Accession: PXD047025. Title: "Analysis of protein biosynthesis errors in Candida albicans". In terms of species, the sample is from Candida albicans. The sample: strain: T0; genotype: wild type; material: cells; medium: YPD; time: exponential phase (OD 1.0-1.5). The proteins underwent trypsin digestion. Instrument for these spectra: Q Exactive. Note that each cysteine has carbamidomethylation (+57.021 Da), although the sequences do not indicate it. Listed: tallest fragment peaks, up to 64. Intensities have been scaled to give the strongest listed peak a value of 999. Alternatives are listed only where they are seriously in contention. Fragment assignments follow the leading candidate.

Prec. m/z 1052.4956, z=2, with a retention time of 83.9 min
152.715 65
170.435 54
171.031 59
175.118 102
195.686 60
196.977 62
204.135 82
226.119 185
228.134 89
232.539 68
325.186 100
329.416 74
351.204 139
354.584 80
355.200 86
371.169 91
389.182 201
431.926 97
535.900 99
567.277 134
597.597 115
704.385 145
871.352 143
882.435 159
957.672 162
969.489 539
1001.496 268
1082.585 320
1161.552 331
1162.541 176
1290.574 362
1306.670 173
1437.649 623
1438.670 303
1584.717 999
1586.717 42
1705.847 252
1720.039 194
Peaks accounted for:
mz,ion
175.12,y1 +R
1001.50,y8
1161.55,y9 +C
1290.57,y10 +E
1437.65,y11 +F
1584.72,y12 +F
389.18,b4-18
Assignment: SAFTLFFECPEQVMLER, 90%
Monoisotopic mass: 2102.9805 Da; Explained intensity: 40%; Backbone bonds with an ion: 6 of 16; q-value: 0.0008; From protein: Uridylate kinase (URA6, Q59KZ3); Observed mass: 2102.977 Da; Stretches of unproven order: S1-L5, P10-E16